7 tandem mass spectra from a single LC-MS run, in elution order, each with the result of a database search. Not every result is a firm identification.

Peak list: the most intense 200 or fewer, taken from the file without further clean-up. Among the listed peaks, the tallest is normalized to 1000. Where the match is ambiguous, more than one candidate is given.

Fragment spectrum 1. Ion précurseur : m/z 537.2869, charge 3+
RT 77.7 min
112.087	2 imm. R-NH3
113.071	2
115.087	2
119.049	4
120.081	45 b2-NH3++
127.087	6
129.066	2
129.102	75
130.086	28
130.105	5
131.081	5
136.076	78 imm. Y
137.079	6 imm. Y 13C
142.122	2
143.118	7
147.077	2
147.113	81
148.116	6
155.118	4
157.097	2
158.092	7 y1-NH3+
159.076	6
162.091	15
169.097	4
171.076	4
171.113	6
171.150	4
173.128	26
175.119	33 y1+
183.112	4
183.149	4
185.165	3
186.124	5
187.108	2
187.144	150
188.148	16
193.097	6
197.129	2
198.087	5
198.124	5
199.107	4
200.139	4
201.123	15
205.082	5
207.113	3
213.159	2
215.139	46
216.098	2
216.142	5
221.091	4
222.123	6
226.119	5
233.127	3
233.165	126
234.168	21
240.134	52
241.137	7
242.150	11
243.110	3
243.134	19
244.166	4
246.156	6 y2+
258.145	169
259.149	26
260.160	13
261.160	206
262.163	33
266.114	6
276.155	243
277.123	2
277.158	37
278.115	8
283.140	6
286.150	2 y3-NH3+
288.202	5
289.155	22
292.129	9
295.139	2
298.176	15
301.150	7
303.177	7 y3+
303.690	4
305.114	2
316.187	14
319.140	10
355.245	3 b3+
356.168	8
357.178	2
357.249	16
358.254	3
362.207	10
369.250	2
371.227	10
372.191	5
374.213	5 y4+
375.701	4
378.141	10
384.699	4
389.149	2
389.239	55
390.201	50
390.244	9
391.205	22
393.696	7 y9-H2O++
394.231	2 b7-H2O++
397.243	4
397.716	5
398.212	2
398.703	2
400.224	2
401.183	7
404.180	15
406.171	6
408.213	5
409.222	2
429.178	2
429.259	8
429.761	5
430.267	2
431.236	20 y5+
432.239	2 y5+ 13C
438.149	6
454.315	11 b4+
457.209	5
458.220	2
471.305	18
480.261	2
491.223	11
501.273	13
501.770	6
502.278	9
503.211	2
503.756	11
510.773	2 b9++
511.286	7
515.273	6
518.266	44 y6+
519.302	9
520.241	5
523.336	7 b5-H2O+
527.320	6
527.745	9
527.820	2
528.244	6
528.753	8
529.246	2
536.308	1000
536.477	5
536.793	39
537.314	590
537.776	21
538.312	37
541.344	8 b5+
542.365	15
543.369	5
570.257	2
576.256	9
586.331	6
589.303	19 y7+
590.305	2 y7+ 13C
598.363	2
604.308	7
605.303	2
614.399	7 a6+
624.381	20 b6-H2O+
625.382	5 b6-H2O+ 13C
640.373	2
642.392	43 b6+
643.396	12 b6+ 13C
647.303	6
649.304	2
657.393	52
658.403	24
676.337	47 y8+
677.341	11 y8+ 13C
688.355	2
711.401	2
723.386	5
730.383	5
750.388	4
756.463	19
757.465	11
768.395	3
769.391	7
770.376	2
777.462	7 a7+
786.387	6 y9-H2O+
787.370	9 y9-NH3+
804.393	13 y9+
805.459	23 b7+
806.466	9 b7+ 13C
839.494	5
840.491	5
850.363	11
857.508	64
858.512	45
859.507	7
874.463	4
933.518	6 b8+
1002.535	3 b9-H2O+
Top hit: RVVVSTYQSASGAGAR at M+1
Confidence: 99%
PTMs: none
Chemical formula: C67H113N23O23
Calculated mass: 1607.8380 Da
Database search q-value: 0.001

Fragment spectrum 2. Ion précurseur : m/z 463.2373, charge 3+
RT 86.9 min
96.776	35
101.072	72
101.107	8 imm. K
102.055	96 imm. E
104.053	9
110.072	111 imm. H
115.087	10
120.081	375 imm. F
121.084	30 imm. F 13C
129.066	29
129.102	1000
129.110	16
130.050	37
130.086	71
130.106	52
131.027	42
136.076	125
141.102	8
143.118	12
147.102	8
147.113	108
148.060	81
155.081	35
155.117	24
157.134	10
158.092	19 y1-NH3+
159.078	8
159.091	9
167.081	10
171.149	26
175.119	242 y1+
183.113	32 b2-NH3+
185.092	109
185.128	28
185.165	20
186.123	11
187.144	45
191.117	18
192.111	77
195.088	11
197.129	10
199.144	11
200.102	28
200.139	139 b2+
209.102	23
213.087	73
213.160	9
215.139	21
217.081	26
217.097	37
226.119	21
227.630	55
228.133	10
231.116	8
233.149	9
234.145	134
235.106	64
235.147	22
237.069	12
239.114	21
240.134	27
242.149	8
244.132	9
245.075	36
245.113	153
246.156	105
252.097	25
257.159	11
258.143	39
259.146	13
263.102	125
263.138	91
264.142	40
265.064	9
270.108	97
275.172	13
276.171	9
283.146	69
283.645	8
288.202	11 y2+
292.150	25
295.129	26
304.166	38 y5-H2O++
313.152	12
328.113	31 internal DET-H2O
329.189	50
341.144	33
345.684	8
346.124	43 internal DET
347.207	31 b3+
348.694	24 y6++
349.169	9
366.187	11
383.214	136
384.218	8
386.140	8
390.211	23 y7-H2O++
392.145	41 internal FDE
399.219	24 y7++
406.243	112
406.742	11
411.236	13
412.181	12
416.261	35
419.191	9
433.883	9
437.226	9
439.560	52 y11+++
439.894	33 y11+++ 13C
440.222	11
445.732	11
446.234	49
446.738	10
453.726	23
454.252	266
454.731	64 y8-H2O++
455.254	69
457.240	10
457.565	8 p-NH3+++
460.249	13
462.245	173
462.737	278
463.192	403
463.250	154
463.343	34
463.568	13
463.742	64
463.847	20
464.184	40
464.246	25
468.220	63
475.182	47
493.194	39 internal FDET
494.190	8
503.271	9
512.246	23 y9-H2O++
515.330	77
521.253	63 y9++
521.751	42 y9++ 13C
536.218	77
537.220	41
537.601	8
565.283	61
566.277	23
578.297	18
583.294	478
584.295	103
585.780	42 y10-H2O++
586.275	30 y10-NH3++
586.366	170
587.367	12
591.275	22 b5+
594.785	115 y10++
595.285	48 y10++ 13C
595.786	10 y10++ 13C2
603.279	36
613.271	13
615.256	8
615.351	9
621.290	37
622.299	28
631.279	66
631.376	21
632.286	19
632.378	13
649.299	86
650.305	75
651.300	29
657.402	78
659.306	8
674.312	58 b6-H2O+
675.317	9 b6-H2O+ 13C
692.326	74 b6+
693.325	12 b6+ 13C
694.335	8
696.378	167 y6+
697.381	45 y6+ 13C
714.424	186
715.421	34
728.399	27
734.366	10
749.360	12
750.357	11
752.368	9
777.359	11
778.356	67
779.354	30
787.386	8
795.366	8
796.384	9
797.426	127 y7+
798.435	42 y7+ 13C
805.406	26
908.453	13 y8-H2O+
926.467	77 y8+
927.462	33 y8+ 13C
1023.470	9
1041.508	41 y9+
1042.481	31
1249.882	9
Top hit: AKFDETAEAHIR
Confidence: 99%
PTMs: none
Chemical formula: C60H94N18O20
Calculated mass: 1386.6892 Da
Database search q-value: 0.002

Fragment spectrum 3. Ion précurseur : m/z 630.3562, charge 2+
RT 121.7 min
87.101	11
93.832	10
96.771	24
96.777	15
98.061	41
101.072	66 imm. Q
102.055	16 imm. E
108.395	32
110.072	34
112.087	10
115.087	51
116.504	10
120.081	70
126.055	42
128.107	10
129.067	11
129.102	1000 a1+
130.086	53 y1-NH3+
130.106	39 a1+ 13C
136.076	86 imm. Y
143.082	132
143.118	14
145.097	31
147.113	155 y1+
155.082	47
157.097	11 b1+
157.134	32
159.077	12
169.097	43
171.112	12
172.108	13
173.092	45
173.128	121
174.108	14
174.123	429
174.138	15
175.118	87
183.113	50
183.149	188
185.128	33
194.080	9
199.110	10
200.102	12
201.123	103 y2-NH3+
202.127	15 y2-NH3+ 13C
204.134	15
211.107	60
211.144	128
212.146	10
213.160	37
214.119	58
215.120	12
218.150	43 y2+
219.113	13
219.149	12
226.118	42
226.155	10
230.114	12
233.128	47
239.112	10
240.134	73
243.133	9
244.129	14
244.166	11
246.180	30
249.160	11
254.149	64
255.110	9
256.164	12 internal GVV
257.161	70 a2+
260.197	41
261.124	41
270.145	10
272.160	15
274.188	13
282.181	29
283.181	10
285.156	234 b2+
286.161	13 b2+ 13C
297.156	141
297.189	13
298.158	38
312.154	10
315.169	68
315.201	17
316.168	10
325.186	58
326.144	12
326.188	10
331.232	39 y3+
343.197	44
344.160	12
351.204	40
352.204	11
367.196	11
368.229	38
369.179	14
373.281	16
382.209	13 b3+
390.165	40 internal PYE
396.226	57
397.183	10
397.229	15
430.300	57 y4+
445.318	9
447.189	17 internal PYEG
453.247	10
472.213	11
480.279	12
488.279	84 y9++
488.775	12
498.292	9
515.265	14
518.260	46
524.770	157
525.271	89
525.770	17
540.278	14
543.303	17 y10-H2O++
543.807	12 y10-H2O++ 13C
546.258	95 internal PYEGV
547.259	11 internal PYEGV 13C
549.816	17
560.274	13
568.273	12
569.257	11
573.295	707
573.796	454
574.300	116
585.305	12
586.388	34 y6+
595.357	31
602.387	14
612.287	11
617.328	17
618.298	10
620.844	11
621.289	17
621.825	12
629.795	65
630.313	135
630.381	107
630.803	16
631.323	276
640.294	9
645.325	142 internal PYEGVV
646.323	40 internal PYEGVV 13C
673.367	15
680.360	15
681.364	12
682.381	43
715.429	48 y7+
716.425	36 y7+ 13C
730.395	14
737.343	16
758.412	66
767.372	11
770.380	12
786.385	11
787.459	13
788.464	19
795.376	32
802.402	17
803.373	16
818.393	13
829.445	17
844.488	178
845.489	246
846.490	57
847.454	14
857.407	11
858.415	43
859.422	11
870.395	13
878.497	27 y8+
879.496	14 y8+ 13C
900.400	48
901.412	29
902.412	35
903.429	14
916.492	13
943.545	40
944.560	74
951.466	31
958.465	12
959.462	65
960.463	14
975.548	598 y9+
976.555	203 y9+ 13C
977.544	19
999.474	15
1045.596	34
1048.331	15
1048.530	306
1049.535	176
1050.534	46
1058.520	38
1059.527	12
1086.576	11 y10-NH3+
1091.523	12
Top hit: (cam)-VQPYEGVVIAK
Confidence: 75%
Close rivals: another sequence or form - 25%

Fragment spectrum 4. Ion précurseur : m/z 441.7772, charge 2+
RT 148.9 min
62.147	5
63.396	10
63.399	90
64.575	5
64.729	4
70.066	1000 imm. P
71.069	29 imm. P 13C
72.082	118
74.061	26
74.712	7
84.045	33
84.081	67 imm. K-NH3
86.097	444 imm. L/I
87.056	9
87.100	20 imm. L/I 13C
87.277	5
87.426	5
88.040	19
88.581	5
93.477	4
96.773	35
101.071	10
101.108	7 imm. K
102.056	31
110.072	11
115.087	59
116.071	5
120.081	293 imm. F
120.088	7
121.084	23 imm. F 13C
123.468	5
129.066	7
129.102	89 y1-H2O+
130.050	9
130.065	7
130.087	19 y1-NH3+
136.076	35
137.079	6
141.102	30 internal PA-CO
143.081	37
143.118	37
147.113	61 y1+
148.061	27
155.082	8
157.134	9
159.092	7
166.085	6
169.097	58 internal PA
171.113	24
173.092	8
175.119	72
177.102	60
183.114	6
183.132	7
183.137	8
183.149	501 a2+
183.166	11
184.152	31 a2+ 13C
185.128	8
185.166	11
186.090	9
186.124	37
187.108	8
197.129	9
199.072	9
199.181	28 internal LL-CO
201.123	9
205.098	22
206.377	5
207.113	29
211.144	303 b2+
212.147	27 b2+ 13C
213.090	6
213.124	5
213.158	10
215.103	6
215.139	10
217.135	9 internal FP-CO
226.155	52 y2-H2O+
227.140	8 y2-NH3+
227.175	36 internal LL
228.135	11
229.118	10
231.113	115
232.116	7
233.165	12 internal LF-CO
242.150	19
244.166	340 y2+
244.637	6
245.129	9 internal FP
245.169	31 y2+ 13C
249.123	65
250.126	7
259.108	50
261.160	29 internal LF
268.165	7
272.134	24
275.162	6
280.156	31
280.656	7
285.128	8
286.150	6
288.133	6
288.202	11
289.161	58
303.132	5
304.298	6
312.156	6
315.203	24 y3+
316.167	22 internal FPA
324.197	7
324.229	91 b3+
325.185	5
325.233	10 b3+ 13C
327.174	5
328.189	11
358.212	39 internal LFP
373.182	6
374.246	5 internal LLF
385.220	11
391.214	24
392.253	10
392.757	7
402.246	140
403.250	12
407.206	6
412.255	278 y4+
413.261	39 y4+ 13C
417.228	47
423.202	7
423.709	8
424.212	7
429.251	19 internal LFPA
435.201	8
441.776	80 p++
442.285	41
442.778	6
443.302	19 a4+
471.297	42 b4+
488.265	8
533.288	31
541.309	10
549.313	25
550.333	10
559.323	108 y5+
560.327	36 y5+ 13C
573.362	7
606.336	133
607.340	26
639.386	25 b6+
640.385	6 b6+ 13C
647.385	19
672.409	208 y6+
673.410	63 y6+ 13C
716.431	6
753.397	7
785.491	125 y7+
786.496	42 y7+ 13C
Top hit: PLLFPAPK
Confidence: 99%
PTMs: none
Chemical formula: C45H71N9O9
Calculated mass: 881.5375 Da
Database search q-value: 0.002

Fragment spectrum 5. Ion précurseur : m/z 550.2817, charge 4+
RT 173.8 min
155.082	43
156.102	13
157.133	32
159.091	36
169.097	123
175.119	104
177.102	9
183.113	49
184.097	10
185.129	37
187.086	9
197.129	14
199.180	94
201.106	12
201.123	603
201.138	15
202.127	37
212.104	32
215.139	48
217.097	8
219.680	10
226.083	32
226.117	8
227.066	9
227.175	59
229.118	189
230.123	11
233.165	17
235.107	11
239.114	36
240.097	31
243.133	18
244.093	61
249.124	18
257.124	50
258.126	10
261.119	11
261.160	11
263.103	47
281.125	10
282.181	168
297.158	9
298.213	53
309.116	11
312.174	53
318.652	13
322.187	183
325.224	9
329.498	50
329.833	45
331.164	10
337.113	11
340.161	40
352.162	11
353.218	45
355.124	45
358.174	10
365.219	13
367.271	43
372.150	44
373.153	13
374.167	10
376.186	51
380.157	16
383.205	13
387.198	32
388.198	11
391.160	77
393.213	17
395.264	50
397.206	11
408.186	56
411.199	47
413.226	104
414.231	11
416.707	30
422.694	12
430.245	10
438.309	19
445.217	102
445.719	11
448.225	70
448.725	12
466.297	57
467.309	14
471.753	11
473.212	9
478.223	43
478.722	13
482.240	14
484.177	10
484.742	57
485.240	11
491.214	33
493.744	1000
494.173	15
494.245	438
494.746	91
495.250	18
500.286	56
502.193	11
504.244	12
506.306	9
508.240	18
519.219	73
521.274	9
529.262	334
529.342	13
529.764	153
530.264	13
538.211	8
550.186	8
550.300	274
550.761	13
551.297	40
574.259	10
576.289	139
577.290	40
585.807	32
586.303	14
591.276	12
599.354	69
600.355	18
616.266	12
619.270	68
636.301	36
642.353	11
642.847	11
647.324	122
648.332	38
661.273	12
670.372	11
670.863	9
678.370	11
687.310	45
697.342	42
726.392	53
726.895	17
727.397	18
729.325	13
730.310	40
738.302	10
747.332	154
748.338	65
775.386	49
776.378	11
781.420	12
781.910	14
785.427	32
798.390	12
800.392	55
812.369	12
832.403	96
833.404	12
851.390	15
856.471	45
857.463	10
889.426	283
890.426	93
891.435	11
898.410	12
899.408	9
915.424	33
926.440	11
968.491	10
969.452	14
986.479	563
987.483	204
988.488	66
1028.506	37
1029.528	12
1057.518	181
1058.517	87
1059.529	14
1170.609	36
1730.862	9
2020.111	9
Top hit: none found

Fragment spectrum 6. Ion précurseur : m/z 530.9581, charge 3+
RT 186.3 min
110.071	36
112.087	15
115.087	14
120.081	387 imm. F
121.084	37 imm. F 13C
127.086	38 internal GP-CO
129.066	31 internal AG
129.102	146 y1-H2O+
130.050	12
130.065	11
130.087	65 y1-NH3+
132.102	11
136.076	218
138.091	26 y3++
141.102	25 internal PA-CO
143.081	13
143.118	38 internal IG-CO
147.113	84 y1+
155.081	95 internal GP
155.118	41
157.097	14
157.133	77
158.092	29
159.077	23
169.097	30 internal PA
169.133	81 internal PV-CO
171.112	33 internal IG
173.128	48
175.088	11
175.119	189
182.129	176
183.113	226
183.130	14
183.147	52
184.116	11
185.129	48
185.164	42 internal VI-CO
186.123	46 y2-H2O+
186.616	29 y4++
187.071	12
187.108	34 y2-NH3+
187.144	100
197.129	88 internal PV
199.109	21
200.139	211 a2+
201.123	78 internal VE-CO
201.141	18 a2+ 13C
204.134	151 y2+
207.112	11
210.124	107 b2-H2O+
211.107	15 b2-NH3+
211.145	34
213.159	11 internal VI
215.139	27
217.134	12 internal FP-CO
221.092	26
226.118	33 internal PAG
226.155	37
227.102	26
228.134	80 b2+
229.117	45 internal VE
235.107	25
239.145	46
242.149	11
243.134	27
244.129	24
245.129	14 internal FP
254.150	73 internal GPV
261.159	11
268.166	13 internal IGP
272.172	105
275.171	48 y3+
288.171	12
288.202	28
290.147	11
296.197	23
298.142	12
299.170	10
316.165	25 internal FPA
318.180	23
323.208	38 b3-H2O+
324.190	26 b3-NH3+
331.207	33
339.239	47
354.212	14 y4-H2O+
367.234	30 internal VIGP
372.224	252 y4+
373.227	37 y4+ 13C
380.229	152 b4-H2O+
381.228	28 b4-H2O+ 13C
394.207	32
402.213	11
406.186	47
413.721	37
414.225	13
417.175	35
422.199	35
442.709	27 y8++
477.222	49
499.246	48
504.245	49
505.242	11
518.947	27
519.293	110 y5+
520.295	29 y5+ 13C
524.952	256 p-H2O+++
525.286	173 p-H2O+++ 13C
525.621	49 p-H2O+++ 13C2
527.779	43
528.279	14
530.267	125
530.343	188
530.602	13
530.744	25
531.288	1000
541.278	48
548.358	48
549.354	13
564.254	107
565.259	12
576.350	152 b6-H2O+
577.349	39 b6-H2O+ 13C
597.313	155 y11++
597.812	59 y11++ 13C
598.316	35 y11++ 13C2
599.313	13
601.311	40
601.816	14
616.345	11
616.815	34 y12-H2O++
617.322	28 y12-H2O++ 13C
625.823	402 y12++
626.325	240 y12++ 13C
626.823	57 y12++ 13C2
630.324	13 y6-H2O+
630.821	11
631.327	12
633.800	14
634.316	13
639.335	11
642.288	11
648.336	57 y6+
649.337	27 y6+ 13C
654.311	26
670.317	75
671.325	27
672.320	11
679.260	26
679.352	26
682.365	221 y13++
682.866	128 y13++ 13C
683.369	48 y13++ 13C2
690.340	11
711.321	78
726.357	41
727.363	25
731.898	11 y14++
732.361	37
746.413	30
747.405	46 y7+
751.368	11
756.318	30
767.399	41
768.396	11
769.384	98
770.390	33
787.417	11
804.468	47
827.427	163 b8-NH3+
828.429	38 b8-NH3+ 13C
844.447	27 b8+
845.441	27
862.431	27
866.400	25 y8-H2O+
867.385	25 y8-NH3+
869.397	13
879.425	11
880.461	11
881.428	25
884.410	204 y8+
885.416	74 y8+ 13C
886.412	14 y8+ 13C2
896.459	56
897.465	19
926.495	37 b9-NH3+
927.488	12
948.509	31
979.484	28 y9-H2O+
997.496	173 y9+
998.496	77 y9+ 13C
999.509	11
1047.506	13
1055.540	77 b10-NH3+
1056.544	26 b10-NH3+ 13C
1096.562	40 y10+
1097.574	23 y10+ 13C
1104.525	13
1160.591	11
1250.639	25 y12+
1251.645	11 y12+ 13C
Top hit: QVIGPVLDVEFPAGK, carrying a sodium ion in place of a proton (+21.982 Da) at an undetermined site
Confidence: 90%

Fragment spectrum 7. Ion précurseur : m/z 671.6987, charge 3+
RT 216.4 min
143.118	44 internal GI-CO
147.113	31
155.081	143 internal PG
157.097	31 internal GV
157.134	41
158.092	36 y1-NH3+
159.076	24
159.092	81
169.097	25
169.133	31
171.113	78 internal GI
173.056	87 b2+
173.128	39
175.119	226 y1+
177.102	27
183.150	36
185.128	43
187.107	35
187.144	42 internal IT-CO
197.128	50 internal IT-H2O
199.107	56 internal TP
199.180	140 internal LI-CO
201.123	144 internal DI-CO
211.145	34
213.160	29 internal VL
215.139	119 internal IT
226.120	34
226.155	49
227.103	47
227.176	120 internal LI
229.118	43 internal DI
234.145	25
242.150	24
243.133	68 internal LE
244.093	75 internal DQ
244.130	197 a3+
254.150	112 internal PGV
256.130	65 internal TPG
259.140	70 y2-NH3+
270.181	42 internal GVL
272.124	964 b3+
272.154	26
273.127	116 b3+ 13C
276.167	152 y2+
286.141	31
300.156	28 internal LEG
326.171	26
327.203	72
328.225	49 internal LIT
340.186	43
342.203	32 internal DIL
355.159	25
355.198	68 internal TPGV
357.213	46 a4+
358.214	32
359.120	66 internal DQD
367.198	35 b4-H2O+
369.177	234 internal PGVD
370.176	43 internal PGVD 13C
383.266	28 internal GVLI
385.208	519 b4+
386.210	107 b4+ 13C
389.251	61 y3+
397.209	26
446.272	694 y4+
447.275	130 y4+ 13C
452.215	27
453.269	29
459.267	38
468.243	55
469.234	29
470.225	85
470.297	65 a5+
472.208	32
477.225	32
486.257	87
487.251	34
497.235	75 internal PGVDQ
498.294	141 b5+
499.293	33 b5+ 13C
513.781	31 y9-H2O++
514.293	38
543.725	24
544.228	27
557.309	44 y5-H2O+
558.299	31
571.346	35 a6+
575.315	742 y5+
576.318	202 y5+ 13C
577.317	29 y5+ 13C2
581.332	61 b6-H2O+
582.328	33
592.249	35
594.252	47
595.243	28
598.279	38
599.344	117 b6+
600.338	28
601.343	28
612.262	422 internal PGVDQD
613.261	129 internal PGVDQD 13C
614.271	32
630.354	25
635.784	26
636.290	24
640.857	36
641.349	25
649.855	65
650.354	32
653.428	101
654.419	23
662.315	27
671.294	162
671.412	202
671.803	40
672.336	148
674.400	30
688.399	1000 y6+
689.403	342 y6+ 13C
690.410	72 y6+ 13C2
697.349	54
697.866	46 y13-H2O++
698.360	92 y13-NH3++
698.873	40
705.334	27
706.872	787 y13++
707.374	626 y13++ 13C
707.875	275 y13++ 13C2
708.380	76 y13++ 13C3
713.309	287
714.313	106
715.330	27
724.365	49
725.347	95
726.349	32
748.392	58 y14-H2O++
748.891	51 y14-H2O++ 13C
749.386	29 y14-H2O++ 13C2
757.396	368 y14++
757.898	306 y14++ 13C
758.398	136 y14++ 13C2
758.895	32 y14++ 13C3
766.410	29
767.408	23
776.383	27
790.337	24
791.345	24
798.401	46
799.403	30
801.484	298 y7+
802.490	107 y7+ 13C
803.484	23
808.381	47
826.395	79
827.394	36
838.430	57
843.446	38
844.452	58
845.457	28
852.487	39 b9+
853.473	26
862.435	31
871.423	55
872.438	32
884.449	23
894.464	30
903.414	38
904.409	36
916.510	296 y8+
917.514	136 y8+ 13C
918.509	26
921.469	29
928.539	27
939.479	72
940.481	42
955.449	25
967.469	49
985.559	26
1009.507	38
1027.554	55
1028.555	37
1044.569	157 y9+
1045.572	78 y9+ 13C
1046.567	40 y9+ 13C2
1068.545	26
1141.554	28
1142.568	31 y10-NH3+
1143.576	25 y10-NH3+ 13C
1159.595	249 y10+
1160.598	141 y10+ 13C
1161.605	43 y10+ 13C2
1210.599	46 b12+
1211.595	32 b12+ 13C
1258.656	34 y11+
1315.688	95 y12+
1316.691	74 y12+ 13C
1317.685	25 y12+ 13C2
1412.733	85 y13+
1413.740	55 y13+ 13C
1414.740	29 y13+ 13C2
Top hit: DGVLITPGVDQDILEGITR at M+2
Confidence: 99%
PTMs: none
Chemical formula: C87H147N23O31
Calculated mass: 2010.0633 Da
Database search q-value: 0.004

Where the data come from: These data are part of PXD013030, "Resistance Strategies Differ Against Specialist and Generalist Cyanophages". The sample: organism: Synechococcus; treatment: cyanophage infection. The protease used was trypsin. Instrument used: Q Exactive. Fragmentation used: HCD.